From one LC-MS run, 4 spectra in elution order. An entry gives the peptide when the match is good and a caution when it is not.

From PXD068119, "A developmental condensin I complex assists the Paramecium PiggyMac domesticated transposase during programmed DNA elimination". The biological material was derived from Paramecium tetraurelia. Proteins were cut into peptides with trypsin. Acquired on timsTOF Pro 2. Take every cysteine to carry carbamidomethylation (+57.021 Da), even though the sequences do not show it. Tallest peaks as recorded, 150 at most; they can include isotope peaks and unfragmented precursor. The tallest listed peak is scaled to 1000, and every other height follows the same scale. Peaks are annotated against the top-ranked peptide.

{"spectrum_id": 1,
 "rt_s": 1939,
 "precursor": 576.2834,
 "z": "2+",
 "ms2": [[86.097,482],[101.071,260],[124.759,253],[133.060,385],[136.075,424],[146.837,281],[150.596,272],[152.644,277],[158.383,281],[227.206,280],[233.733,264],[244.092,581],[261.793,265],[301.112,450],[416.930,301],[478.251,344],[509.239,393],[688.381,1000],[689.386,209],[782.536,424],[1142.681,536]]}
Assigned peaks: 688.381 = y6+, 244.092 = b2+ +DQ, 301.112 = b3+ +G, 86.097 = immonium L/I, 101.071 = immonium Q, 136.075 = immonium Y, 689.386 = y6+ iso1
Peptide: DQGYPETLTK, probability 50%

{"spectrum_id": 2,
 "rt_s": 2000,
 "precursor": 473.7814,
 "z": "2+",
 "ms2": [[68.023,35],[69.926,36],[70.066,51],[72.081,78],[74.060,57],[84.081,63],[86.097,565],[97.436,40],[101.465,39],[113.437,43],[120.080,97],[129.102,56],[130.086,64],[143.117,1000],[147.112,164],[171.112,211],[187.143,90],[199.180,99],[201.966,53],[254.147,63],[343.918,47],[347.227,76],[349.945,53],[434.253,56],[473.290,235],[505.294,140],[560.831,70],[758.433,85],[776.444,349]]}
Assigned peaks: 147.112 = y1+ +K, 347.227 = y3+ +TV, 434.253 = y4+ +S, 505.294 = y5+ +A, 776.444 = y8+ +GTI, 171.112 = b2+ +GL, 129.102 = y1-H2O+, 130.086 = y1-NH3+, 758.433 = y8-H2O+, 143.117 = a2+, 72.081 = immonium V, 74.060 = immonium T, 84.081 = immonium K-NH3, 86.097 = immonium L/I
Peptide: GLGTIASTVK, probability 90%

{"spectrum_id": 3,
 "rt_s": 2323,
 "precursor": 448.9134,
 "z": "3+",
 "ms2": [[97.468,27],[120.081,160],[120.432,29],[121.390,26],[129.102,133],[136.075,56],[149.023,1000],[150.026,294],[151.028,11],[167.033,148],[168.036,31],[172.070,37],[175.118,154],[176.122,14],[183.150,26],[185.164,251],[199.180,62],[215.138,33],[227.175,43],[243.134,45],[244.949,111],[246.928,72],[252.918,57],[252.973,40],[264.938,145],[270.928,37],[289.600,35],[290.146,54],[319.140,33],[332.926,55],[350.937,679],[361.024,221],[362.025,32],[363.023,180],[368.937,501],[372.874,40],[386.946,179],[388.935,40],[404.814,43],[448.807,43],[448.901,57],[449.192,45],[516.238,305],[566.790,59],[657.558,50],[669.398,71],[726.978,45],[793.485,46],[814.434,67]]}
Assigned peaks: none
Peptide: no reliable match

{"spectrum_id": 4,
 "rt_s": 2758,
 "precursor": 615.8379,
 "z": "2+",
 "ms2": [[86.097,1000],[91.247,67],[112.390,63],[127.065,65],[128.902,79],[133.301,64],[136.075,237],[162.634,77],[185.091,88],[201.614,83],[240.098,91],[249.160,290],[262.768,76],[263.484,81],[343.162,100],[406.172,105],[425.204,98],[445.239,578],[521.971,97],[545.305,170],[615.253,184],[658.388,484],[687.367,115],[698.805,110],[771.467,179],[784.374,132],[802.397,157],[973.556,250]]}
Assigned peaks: 545.305 = y4+, 658.388 = y5+ +I, 771.467 = y6+ +I, 973.556 = y8+ +TT, 240.098 = b2-H2O+, 86.097 = immonium L/I
Peptide: EQTTIIEQLR, probability 90%